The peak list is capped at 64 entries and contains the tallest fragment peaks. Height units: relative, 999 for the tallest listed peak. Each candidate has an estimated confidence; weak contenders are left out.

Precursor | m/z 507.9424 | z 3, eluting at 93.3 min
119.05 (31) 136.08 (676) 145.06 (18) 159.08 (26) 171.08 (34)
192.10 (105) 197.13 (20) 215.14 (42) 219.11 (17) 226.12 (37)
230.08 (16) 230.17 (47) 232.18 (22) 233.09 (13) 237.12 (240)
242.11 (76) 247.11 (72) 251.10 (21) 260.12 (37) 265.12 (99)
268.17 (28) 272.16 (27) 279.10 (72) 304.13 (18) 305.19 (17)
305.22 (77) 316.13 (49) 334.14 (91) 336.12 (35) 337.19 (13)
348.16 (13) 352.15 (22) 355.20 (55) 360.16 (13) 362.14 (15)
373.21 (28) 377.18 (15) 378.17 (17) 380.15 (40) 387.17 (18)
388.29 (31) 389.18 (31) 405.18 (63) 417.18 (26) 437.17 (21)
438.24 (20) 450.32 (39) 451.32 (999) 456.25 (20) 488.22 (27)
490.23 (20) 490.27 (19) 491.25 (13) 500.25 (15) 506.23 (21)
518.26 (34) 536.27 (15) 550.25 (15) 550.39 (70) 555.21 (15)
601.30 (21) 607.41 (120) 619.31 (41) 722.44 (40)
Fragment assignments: 451.32 is y1 +K[+304.2071]; 550.39 is y2 +V; 607.41 is y3 +G; 722.44 is y4 +D; 265.12 is b2 +YT; 352.15 is b3 +S; 536.27 is b5 +AL; 247.11 is b2-H2O; 334.14 is b3-H2O; 405.18 is b4-H2O; 518.26 is b5-H2O; 619.31 is b6-H2O; 237.12 is a2; 159.08 is int. SA; 197.13 is int. LT-H2O; 215.14 is int. LT; 242.11 is int. TSA-H2O; 251.10 is int. YD-CO; 260.12 is int. TSA; 272.16 is int. SAL; 279.10 is int. YD; 336.12 is int. YDG; 362.14 is int. TYD-H2O; 373.21 is int. TSAL; 380.15 is int. TYD; 437.17 is int. TYDG; 136.08 is imm Y; 305.22 is intact tag
Candidate peptides: {"YTSALTYDGVK[+304.2071]": "99%"}
PTMs: a TMTpro tag on K11; Calculated mass: 1520.8047 Da; Precursor error: +0.4 ppm; Bonds covered: 7 of 10; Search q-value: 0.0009; From protein: Glutamate receptor 1 (Gria1, P23818); Species: Mus musculus; Observed mass: 1520.805 Da

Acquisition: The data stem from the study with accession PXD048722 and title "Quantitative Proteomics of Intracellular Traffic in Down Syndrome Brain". Organism: Mus musculus. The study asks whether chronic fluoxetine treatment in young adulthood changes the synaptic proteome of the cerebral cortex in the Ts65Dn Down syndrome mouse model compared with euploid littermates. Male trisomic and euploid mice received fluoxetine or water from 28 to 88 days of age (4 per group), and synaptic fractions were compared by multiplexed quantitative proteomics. The sample: strain: Ts65Dn x B6C3F1 offspring; material: cerebral cortex synaptic fraction; extract: Triton-insoluble synaptic fraction. The protein sample was treated with trypsin for digestion. Acquired on Orbitrap Fusion.